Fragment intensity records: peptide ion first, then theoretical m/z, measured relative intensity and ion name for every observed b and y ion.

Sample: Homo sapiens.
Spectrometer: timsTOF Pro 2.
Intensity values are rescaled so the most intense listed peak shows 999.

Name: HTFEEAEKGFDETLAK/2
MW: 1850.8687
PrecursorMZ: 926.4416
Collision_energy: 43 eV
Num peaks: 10
239.114 999 b2
386.182 398 b3
432.282 252 y4
715.305 514 b6
844.347 223 b7
880.441 97 y8
1137.579 223 y10
1208.616 116 y11
1420.602 407 b12
1613.769 126 y14

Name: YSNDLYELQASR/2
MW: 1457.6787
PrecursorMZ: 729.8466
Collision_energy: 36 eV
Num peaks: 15
251.103 264 b2
333.188 509 y3
365.146 251 b3
461.247 452 y4
480.173 396 b4
574.331 509 y5
593.257 308 b5
703.373 999 y6
756.320 251 b6
866.437 572 y7
979.521 333 y8
1094.548 126 y9
1197.542 82 b10
1208.591 245 y10
1295.623 195 y11

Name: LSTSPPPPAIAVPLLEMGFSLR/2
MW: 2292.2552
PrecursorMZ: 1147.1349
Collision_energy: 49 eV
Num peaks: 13
389.203 413 b4
486.256 413 b5
522.303 964 y4
583.309 586 b6
680.361 500 b7
848.451 655 b9
1032.572 172 b11
1131.641 844 b12
1162.629 861 y10
1261.697 207 y11
1332.734 999 y12
1445.818 190 y13
1613.908 172 y15

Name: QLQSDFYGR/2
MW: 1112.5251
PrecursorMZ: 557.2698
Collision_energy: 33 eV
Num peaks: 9
232.140 357 y2
242.150 73 b2
370.208 165 b3
395.204 185 y3
542.272 999 y4
657.299 509 y5
744.331 377 y6
872.390 311 y7
985.474 66 y8

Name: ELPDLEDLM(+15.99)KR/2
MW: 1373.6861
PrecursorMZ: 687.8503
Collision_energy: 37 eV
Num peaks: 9
243.134 343 b2
455.214 984 b4
563.333 298 y4
568.298 164 b5
678.360 462 y5
807.403 313 y6
920.487 999 y7
1035.514 626 y8
1132.567 328 y9

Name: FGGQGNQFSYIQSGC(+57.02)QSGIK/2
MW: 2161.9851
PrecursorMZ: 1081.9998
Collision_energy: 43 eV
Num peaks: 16
390.177 523 b4
404.250 872 y4
689.300 936 b7
692.340 761 y6
749.361 365 y7
836.369 650 b8
836.393 999 y8
923.401 317 b9
964.452 936 y9
1077.536 159 y10
1086.464 159 b10
1199.548 206 b11
1240.599 365 y11
1327.631 159 y12
1474.699 460 y13
1602.758 159 y14

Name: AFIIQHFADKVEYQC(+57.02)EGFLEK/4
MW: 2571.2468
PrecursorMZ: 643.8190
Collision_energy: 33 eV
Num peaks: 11
522.269 455 b9(2+)
536.308 999 y4
593.329 323 y5
722.372 309 y6
858.401 573 y14(2+)
882.403 823 y7
1000.465 162 y16(2+)
1010.461 397 y8
1173.525 676 y9
1302.567 661 y10
1401.635 176 y11

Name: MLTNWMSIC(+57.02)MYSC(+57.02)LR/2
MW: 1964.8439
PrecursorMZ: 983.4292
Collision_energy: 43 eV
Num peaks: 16
245.132 741 b2
288.203 707 y2
448.234 471 y3
460.222 247 b4
535.266 999 y4
646.302 674 b5
698.329 123 y5
777.342 292 b6
829.370 112 y6
989.400 292 y7
1102.484 258 y8
1189.516 270 y9
1320.557 135 y10
1506.636 236 y11
1620.679 258 y12
1678.656 348 b13

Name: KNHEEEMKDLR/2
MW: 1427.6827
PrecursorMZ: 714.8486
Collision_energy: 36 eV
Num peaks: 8
288.203 999 y2
380.204 141 b3
509.247 589 b4
662.365 128 y5
920.451 807 y7
1049.493 333 y8
1141.494 346 b9
1300.595 282 y10

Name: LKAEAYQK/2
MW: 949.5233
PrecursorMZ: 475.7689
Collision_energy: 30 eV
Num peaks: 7
275.171 658 y2
438.235 734 y3
509.272 999 y4
513.303 417 b5
638.314 126 y5
709.352 329 y6
837.446 126 y7